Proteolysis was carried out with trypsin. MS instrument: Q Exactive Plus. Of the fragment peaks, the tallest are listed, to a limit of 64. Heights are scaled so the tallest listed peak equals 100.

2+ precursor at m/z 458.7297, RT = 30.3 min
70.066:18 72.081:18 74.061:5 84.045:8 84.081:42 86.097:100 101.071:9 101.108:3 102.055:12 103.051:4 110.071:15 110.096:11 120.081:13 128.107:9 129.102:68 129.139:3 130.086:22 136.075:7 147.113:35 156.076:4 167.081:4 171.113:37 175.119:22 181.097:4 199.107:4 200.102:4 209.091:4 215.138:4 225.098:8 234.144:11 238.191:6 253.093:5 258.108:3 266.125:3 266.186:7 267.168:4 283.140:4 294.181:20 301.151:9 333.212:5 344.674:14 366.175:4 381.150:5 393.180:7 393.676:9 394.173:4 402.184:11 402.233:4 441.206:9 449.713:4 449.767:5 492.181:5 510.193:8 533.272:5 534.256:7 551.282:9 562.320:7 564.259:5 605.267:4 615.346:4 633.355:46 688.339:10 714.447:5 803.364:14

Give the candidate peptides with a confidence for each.
LN[+0.9840]HQEFK, very strong, 99%

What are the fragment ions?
[(147.113, "y(1)+ +K"), (294.181, "y(2)+ +F"), (551.282, "y(4)+ +QE"), (688.339, "y(5)+ +H"), (344.674, "y(5)++"), (803.364, "y(6)+ +N[+0.9840]"), (402.184, "y(6)++"), (366.175, "b(3)+ +LN[+0.9840]H"), (129.102, "y(1)-H2O+"), (130.086, "y(1)-NH3+"), (533.272, "y(4)-H2O+"), (534.256, "y(4)-NH3+"), (393.180, "y(6)-H2O++"), (393.676, "y(6)-NH3++"), (605.267, "b(5)-H2O+"), (381.150, "N[+0.9840]HQ internal"), (510.193, "N[+0.9840]HQE internal"), (84.045, "imm. E-H2O"), (84.081, "imm. K-NH3"), (86.097, "imm. L/I"), (101.071, "imm. Q"), (101.108, "imm. K"), (102.055, "imm. E"), (110.071, "imm. H"), (120.081, "imm. F")]

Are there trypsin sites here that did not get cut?
None.

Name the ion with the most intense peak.
The ion at m/z 86.097 is imm. L/I, corresponding to the immonium ion of leucine or isoleucine.

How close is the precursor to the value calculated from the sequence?
That is an error of -0.2 ppm, since the calculated m/z is 458.7298.